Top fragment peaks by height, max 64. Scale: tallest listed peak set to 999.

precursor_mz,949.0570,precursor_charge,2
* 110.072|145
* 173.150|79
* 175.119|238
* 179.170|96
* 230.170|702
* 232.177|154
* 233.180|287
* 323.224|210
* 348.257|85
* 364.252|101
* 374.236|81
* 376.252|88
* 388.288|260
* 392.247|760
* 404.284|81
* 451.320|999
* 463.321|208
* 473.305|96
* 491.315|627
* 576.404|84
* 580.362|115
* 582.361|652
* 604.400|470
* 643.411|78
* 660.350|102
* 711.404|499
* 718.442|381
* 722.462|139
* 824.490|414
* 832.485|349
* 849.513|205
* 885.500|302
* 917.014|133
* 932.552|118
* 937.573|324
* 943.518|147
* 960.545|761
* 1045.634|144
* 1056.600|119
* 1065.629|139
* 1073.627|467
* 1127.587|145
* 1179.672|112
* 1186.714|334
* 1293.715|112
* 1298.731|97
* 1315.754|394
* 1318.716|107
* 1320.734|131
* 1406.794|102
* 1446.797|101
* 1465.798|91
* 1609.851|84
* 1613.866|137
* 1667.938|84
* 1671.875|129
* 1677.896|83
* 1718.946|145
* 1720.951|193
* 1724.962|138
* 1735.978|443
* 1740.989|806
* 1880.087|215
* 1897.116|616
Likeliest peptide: (+304.21)-SVLNNQLLEMK(+304.21)
Posterior probability: 99%
Mods: a TMTpro tag on the N-terminus and a TMTpro tag on K11
Monoisotopic mass: 1896.1000 Da
Matched intensity: 60%
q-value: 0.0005
Taxon: Homo sapiens
Neutral mass: 1896.099 Da
Ion assignments:
y1: 451.320
y2: 582.361
y3: 711.404
y4: 824.490
y5: 937.573
y6: 1065.629
y7: 1179.672
y8: 1293.715
y9: 1406.794
b1: 392.247
b2: 491.315
b3: 604.400
b4: 718.442
b5: 832.485
b6: 960.545
b7: 1073.627
b8: 1186.714
b9: 1315.754
b10: 1446.797
b2-H2O: 473.305
b6-NH3: 943.518
b7-NH3: 1056.600
b9-NH3: 1298.731
a1: 364.252
a2: 463.321
a3: 576.404
a6: 932.552
a7: 1045.634
precursor: 1897.116

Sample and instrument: The sample originates from Homo sapiens. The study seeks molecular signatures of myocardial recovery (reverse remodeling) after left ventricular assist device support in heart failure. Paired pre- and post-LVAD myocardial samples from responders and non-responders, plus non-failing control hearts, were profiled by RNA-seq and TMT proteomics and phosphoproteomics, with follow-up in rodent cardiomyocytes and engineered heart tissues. Digestion of the proteins employed trypsin. Which instrument? Q Exactive HF-X. Fragment peaks have been charge-reduced to 1+ wherever their charge could be determined.